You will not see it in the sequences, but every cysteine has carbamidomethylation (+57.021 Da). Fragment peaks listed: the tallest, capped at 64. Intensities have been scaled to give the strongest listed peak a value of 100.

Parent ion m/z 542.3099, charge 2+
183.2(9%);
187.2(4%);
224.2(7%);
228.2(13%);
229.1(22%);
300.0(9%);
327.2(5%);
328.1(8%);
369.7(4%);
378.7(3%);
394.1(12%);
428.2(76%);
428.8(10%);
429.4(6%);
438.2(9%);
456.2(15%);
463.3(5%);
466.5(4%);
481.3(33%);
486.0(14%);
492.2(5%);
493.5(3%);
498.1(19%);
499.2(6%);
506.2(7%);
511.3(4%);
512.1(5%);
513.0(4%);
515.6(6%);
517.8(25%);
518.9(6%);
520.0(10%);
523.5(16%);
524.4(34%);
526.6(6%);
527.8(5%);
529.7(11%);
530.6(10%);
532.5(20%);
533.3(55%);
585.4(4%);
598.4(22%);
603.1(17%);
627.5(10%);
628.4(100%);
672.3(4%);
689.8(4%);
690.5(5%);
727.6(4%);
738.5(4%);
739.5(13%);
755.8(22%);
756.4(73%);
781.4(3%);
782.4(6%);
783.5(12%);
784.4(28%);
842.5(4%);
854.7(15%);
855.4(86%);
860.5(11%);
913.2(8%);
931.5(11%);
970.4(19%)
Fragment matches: y2 224.2, y5 481.3, y6 628.4, y7 756.4, y7++ 378.7, y8 855.4, y9 970.4, y9++ 486.0, b2 229.1, b3 328.1, b4 456.2, b8 860.5, b9 931.5, y5-H2O 463.3, y7-H2O 738.5, b4-H2O 438.2, b5-H2O 585.4, b6-H2O 672.3, b8-H2O 842.5, a3 300.0, y8++ or a4 428.2, precursor-H2O++ 533.3
Proposed sequence: LDVQFSGLAK[+6.0201]
Posterior probability: 0.99
Could also be: n/a
Modifications: a heavy SILAC label on K10
Chemical formula: C43[13C]6H80N12O15
Share of listed intensity explained: 57%
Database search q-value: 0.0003
Protein match: Filamin-A (Flna, Q8BTM8)
Residues: 907-916
Observed mass: 1082.605 Da
Order not fixed by the main ion series: S6-L8

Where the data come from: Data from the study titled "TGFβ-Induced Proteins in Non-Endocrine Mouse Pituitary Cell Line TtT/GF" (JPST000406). The sample was sourced from Mus musculus. Sample conditions: strain: TtT/GF; material: cultured cells; silac mix: vehicle (light) and SB431542 TGFβ receptor I inhibitor (heavy); fraction: fraction 12. Enzymatic digestion was performed using trypsin. Measurements were performed with LTQ Orbitrap as the instrument. Fragment masses are of low resolution, good to about 0.5 m/z.